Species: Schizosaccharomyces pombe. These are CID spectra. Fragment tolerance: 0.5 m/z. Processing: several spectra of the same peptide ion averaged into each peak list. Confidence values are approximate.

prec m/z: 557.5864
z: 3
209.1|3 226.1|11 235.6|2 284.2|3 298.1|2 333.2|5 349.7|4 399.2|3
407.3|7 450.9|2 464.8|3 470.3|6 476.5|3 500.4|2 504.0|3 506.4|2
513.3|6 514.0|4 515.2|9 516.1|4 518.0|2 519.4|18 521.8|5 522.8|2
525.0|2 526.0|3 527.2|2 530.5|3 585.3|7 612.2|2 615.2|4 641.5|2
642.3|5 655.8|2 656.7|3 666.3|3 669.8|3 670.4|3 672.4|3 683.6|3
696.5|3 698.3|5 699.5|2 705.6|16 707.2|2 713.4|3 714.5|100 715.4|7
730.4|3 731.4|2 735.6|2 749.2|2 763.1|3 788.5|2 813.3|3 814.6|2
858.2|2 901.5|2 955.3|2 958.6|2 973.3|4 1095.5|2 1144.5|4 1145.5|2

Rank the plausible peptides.
#1 DKPWDTDDIDHWK (prob. 99%)

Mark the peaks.
714.5 → y11^2+
519.4 → y12^3+
705.6 → y11-18^2+
226.1 → b2-18
515.2 → y8^2+
407.3 → y6^2+
585.3 → y4
470.3 → y3
333.2 → y2
642.3 → b5
698.3 → y5
973.3 → b8
349.7 → y5^2+
1144.5 → y9
669.8 → b11^2+
813.3 → y6
464.8 → y7^2+
1145.5 → y9 M+1

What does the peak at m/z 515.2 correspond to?
At m/z 515.2: y8^2+, corresponding to the last 8 residues (TDDIDHWK), charge 2+.